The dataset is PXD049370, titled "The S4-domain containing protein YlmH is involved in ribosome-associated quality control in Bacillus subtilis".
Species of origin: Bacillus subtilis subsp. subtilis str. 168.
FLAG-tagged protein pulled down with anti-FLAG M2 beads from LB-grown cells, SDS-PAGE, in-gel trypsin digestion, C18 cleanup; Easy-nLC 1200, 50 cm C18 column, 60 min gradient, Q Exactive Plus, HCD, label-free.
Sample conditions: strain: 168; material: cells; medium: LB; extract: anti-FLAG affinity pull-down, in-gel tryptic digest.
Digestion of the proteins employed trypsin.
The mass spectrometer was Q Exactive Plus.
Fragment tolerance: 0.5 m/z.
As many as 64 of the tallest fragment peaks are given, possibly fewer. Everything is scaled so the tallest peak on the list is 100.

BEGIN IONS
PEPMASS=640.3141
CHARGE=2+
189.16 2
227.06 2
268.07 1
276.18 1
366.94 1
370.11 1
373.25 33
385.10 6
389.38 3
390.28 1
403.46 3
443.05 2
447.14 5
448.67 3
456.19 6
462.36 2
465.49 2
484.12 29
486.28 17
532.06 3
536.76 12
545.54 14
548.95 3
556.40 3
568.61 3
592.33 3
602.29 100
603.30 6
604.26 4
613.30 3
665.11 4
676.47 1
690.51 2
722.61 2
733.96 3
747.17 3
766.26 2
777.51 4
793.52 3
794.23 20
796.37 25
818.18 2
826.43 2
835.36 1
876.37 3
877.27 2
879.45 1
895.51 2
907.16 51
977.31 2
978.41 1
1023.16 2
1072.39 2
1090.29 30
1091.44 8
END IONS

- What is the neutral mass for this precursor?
  1278.614 Da, obtained as 2 × (m/z − 1.00728).

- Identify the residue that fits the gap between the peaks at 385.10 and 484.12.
  Between the peaks lies a gap of 99.02, matching valine (V), for which the residue mass is 99.07.

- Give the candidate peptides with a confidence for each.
  * [Gln->pyro-Glu]-QASDVFYIPEK: 99%

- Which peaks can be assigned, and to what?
  373.25 → y3
385.10 → b4
456.19 → a5
484.12 → b5
486.28 → y4
613.30 → b6-H2O
794.23 → b7
796.37 → y6

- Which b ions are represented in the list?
  b4, b5 and b7.

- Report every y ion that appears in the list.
  y3, y4 and y6.